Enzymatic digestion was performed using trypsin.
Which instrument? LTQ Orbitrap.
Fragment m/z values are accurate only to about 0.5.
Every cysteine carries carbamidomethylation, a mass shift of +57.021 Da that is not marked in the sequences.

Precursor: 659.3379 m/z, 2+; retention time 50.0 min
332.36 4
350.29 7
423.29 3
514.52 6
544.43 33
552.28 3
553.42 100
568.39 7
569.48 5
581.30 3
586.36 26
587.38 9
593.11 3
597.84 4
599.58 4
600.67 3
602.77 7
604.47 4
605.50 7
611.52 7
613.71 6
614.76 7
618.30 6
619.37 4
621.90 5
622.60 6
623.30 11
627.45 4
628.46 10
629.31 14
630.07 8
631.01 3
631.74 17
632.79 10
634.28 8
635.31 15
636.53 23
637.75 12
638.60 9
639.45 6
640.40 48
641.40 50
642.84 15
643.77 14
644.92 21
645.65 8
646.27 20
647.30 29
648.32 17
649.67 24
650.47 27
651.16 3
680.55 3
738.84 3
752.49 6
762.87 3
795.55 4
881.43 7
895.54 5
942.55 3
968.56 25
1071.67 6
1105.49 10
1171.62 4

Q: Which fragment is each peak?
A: y3 +FEK = 423.29, y4 +E = 552.28, y6 +TV = 752.49, y7 +E = 881.43, y8 +S = 968.56, y9 +H = 1105.49, y9++ = 553.42, y10++ +V = 602.77, b3 +IVH = 350.29, b8 = 895.54, b10 +FE = 1171.62, b10++ = 586.36, y5-NH3 = 634.28, y9-H2O++ = 544.43, b3-H2O = 332.36, parent-H2O++ = 650.47

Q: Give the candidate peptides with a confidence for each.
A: IVHSETVEFEK - 99%